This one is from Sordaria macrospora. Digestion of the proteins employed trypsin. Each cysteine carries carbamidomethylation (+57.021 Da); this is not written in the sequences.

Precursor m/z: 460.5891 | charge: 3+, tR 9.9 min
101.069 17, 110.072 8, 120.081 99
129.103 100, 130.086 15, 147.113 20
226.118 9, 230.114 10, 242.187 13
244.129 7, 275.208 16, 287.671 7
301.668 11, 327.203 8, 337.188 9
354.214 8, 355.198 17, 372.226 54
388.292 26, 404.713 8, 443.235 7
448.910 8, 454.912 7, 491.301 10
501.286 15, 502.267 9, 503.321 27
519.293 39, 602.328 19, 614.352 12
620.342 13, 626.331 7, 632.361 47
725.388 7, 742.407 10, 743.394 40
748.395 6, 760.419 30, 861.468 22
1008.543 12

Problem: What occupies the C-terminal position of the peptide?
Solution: That is lysine (K).

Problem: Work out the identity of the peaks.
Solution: 147.11 = y1 +K; 275.21 = y2 +K; 388.29 = y3 +L; 503.32 = y4 +D; 632.36 = y5 +E; 760.42 = y6 +Q; 861.47 = y7 +T; 1008.54 = y8 +F; 626.33 = y11++ +GSV; 372.23 = b4; 519.29 = b5 +F; 620.34 = b6 +T; 748.40 = b7 +Q; 129.10 = y1-H2O; 130.09 = y1-NH3; 614.35 = y5-H2O; 742.41 = y6-H2O; 743.39 = y6-NH3; 354.21 = b4-H2O; 355.20 = b4-NH3; 501.29 = b5-H2O; 502.27 = b5-NH3; 602.33 = b6-H2O; 301.67 = b6-H2O++; 491.30 = a5; 454.91 = precursor-NH3+++; 226.12 = GSV-H2O internal; 230.11 = TQ internal; 242.19 = LK internal; 244.13 = GSV internal; 120.08 = imm F

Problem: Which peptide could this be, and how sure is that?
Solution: KGSVFTQEDLKK (near certain)